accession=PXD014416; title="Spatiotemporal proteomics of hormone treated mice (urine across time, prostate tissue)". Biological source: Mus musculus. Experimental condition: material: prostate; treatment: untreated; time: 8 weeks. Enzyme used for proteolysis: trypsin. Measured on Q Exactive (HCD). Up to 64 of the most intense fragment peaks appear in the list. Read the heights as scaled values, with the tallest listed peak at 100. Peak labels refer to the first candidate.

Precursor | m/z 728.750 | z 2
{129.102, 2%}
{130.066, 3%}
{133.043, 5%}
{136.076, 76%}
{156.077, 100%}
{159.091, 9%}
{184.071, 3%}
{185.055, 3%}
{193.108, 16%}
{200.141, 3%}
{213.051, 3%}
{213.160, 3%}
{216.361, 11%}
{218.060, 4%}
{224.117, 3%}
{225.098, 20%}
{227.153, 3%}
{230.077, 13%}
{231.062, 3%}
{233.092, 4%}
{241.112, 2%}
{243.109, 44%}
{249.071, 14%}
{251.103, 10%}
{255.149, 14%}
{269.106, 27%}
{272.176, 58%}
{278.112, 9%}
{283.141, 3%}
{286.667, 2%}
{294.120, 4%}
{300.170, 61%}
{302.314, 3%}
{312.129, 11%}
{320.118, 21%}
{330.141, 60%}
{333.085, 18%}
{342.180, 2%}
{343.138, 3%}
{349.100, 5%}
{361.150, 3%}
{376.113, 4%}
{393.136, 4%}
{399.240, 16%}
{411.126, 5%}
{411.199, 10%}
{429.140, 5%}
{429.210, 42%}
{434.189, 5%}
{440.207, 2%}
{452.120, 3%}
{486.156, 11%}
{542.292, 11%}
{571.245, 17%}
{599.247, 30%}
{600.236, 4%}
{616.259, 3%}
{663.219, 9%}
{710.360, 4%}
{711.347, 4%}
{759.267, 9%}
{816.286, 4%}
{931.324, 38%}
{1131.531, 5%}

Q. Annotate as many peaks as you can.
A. 249.071 [y2 +DD], 269.106 [b2 +HM], 429.140 [b3 +C(cam)], 486.156 [b4 +G], 599.247 [b5 +L], 759.267 [b6 +C(cam)], 816.286 [b7 +G], 931.324 [b8 +D], 231.062 [y2-H2O], 411.126 [b3-H2O], 241.112 [a2], 571.245 [a5], 333.085 [C(cam)GD internal], 349.100 [MC(cam)G internal], 393.136 [DYN internal], 133.043 [imm C(cam)], 136.076 [imm Y]

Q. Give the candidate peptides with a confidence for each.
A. HMC(cam)GLC(cam)GDYNDD
Conf.: 0.99

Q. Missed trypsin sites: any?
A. There are none.

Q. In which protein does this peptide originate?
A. Mucin-2 (Fcgbpl1, E9PVG8), residues 967 to 978.